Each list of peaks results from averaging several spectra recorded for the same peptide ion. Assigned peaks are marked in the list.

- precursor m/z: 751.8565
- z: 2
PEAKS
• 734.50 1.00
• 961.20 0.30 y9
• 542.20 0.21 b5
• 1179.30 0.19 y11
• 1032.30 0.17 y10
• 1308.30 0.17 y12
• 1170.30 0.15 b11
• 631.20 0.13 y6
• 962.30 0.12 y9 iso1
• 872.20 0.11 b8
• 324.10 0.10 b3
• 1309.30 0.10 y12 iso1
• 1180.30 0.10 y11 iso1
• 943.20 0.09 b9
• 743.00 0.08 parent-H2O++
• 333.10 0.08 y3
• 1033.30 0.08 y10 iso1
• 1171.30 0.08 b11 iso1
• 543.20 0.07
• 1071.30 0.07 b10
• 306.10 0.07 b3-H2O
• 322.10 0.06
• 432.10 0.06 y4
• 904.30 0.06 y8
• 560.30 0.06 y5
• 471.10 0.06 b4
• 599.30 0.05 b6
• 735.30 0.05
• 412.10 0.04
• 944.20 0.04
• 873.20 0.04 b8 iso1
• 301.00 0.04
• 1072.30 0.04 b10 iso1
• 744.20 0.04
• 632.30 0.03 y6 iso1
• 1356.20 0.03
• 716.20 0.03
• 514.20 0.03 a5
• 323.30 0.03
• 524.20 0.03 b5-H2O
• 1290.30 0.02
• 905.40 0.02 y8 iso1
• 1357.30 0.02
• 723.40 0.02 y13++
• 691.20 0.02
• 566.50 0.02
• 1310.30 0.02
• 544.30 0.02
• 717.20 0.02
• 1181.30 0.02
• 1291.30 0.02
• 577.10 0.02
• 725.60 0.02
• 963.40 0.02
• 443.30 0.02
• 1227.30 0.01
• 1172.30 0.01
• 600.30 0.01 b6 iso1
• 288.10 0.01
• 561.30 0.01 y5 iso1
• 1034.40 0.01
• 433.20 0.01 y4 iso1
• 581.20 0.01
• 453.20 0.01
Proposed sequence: GHEFAGC(cam)IAQVGEK (0.99)
Modified residues: carbamidomethylation on C7 | Monoisotopic mass: 1501.6984 Da | Share of listed intensity explained: 62% | Bonds covered: 10 of 13 | Source protein: Uncharacterized zinc-type alcohol dehydrogenase-like protein YdjL (ydjL, P77539) | Residues: 60-73 | Organism: Escherichia coli | Stretches of unproven order: C7-I8, G12-K14

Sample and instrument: Derived from Escherichia coli. The peptide ions were fragmented by CID. Fragment masses are of low resolution, good to about 0.5 m/z.